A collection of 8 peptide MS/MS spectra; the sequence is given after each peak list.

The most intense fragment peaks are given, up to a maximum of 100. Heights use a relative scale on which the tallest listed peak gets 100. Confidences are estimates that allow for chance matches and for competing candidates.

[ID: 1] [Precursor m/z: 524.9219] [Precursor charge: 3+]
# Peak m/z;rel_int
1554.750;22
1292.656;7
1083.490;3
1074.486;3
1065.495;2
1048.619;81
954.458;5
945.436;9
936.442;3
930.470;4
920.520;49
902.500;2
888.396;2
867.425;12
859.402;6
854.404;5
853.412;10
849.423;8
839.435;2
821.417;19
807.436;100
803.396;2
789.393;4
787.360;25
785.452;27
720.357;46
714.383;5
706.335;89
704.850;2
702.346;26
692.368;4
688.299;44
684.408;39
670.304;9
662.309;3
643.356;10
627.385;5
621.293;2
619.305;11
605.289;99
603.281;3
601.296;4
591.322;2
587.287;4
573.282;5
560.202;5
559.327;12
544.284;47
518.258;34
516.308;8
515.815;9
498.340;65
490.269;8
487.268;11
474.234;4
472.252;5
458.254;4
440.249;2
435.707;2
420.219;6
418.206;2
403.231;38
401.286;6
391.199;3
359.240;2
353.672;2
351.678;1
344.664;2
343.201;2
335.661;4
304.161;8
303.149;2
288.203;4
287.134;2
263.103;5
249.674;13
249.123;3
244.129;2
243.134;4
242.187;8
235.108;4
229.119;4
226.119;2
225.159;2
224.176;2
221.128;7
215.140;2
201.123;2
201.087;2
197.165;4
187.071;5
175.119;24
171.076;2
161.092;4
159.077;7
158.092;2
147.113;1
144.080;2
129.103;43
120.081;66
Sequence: FDKVETFTSDVER
Match confidence: 99%
Could also be: none
Precursor mass error: -1.8 ppm | Explained intensity: 40% | Organism: Trichoplusia ni
Peak annotations:
- y5, 605.289
- y6, 706.335
- F immonium, 120.081
- b6, 720.357
- y3, 403.231
- y4, 518.258
- b6-H2O, 702.346
- y1, 175.119
- b7, 867.425
- b5, 619.305
- y7, 853.412
- b4, 490.269
- y2, 304.161
- b7-H2O, 849.423
- y11-H2O, 1292.656
- y8, 954.458
- b2, 263.103
- b4-H2O, 472.252
- b5-H2O, 601.296
- a2, 235.108
- y5-H2O, 587.287
- b3, 391.199
- y9, 1083.490
- y8-H2O, 936.442
- y2-NH3, 287.134
- y9-H2O, 1065.495
- a7, 839.435
- y7-H2O 2+, 418.206
- y6-H2O 2+, 344.664
- y6 2+, 353.672
- y1-NH3, 158.092
- y5 2+, 303.149
- b6-H2O 2+, 351.678

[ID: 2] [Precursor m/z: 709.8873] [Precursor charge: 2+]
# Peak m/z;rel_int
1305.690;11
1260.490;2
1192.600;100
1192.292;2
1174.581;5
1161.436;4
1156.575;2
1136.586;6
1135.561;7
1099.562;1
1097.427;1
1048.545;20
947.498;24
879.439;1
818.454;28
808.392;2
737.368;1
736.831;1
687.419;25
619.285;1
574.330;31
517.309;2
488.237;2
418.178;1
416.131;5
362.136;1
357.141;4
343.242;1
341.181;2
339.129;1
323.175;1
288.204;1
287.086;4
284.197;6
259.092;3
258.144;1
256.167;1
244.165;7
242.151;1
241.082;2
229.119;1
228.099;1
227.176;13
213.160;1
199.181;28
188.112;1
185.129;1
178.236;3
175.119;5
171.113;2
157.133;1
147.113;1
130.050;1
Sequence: ILGSTEMIGTQIR
Match confidence: 99%
Could also be: none
Precursor mass error: +0.1 ppm | Explained intensity: 79%
Peak annotations:
- y11, 1192.600
- y5, 574.330
- a2, 199.181
- y7, 818.454
- y6, 687.419
- y8, 947.498
- y9, 1048.545
- b2, 227.176
- y12, 1305.690
- b3, 284.197
- y1, 175.119
- y11-H2O, 1174.581
- y4, 517.309
- LG internal, 171.113
- LGS internal, 258.144
- QI internal, 242.151
- y2, 288.204
- TEM internal, 362.136

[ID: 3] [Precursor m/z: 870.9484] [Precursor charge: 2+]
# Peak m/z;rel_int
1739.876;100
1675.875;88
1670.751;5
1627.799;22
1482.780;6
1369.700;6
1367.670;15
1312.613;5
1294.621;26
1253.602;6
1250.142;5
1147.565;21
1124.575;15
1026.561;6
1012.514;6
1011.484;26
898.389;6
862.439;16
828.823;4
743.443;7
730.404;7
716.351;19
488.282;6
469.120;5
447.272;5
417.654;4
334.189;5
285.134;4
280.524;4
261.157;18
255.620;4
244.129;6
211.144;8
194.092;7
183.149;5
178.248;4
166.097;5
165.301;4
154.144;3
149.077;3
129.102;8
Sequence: IPVHFNSTDIENLNK
Match confidence: 99%
Could also be: none
Precursor mass error: -1.1 ppm | Explained intensity: 45% | Organism: Trichoplusia ni
Peak annotations:
- y11, 1294.621
- b9, 1011.484
- y14, 1627.799
- y10, 1147.565
- y12 2+, 716.351
- y2, 261.157
- precursor-NH3 2+, 862.439
- b12, 1367.670
- b10, 1124.575
- b2, 211.144
- y1-H2O, 129.102
- y6, 730.404
- y2-NH3, 244.129
- b11, 1253.602
- y4, 488.282
- b4, 447.272
- PVH internal, 334.189
- a2, 183.149
- HF internal, 285.134

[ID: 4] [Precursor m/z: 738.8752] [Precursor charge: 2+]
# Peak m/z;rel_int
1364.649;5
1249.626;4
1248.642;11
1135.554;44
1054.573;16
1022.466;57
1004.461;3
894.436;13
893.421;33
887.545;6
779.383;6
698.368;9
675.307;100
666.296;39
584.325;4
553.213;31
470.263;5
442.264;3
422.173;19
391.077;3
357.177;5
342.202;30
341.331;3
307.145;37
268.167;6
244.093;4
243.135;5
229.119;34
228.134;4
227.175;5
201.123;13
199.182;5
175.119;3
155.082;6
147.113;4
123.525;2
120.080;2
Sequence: IDILENILMDC[Carbamidomethyl]K
Match confidence: 99%
Could also be: none
Precursor mass error: -0.4 ppm | Explained intensity: 70%
Peak annotations:
- y8, 1022.466
- y9, 1135.554
- y5, 666.296
- y2, 307.145
- b2, 229.119
- y7, 893.421
- y4, 553.213
- b3, 342.202
- y3, 422.173
- a2, 201.123
- y10, 1248.642
- b6, 698.368
- y6, 779.383
- IL internal, 227.175
- LE internal, 243.135
- LEN internal, 357.177
- IL-CO internal, 199.182
- ILEN internal, 470.263
- y1, 147.113
- b5, 584.325
- NI internal, 228.134
- EN internal, 244.093
- y8-H2O, 1004.461

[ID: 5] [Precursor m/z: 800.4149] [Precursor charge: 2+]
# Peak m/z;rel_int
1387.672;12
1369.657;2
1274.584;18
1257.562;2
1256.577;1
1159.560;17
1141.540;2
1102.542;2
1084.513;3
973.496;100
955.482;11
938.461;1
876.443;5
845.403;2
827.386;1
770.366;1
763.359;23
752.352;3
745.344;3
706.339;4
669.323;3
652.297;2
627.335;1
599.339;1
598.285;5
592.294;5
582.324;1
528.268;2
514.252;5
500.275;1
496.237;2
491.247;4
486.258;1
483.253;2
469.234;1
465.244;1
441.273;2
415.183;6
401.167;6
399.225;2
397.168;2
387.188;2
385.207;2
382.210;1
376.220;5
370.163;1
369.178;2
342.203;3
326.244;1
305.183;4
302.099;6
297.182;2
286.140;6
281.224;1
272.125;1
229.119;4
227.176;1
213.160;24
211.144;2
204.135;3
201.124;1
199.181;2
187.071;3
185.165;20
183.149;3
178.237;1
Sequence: VLLDGEPIGNTDATGK
Match confidence: 99%
Could also be: none
Precursor mass error: +0.1 ppm | Explained intensity: 86% | Organism: Trichoplusia ni
Peak annotations:
- y10, 973.496
- b2, 213.160
- y8, 763.359
- a2, 185.165
- y13, 1274.584
- y12, 1159.560
- y14, 1387.672
- y10-H2O, 955.482
- LDGE internal, 415.183
- LDG internal, 286.140
- DGE internal, 302.099
- y6, 592.294
- y9, 876.443
- PIGNTD internal, 598.285
- y4, 376.220
- LD internal, 229.119
- y5, 491.247
- y7, 706.339
- y3, 305.183
- LLD internal, 342.203
- PI-CO internal, 183.149
- y2, 204.135
- GE internal, 187.071
- y8-H2O, 745.344
- y11, 1102.542
- y12-H2O, 1141.540
- b4, 441.273
- LL-CO internal, 199.181
- LLDG internal, 399.225
- y13-NH3, 1257.562
- PI internal, 211.144
- y14-H2O, 1369.657
- b6, 627.335
- y13-H2O, 1256.577
- b3, 326.244
- a6, 599.339
- LL internal, 227.176
- PIGN internal, 382.210
- LD-CO internal, 201.124

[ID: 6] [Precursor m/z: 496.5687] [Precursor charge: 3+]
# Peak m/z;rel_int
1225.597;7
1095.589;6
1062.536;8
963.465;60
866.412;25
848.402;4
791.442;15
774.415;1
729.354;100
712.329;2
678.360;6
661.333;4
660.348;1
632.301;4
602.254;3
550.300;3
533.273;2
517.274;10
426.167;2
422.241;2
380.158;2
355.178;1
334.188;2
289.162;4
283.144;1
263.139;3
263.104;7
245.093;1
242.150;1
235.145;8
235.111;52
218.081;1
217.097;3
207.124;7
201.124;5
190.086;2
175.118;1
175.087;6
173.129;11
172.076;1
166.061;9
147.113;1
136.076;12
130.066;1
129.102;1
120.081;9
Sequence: DFYVPHPDVENR
Match confidence: 99%
Could also be: none
Precursor mass error: +0.1 ppm | Explained intensity: 64% | Organism: Trichoplusia ni
Peak annotations:
- y6, 729.354
- y8, 963.465
- y7, 866.412
- Y immonium, 136.076
- y4, 517.274
- F immonium, 120.081
- y9, 1062.536
- YV-CO internal, 235.145
- y10, 1225.597
- b2, 263.104
- y7-H2O, 848.402
- y2, 289.162
- y5, 632.301
- YV internal, 263.139
- y6-NH3, 712.329
- VPH internal, 334.188
- b3, 426.167
- b2-H2O, 245.093
- y1, 175.118

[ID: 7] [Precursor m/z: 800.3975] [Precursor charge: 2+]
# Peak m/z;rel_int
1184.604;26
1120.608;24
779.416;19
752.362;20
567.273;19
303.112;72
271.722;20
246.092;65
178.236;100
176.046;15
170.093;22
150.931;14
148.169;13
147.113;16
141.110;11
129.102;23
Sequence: NMGLVNQVLSSM[Oxidation]YK
Match confidence: 90%
Could also be: none
Precursor mass error: +0.5 ppm | Explained intensity: 46%
Peak annotations:
- b3, 303.112
- b2, 246.092
- y10, 1184.604
- y1-H2O, 129.102
- y5-CH4SO, 567.273
- y1, 147.113

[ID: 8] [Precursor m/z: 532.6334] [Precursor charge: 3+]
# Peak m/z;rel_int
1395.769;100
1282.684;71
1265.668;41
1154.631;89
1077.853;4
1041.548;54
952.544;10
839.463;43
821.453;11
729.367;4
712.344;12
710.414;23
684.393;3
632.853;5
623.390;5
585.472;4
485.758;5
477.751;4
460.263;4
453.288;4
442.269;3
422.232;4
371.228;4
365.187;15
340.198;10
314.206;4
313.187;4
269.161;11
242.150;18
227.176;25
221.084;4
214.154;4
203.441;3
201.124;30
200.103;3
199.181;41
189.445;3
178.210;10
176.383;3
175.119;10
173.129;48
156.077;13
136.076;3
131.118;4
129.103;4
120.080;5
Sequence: SLLQLAQLPGDERR
Match confidence: 99%
Could also be: none
Precursor mass error: -0.5 ppm | Explained intensity: 75% | Organism: Trichoplusia ni
Peak annotations:
- y12, 1395.769
- y10, 1154.631
- y11, 1282.684
- y9, 1041.548
- a2, 173.129
- b12, 1265.668
- LL-CO internal, 199.181
- b2, 201.124
- LL internal, 227.176
- LQ internal, 242.150
- y6 2+, 365.187
- y6-NH3, 712.344
- y1, 175.119
- y8 2+, 485.758
- QLA internal, 313.187
- y6, 729.367
- y3, 460.263
- b3, 314.206
- LQ-CO internal, 214.154
- AQ internal, 200.103
- b4, 442.269

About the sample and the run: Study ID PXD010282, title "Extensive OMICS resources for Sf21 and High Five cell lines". Species listed for the study: Spodoptera frugiperda and Trichoplusia ni. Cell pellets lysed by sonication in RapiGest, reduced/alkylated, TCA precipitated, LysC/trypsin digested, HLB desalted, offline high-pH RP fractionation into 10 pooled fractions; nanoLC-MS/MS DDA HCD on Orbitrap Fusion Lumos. The protease used was trypsin. These are deconvoluted peaks, so an ion of higher charge, the precursor included, can appear at its 1+ m/z.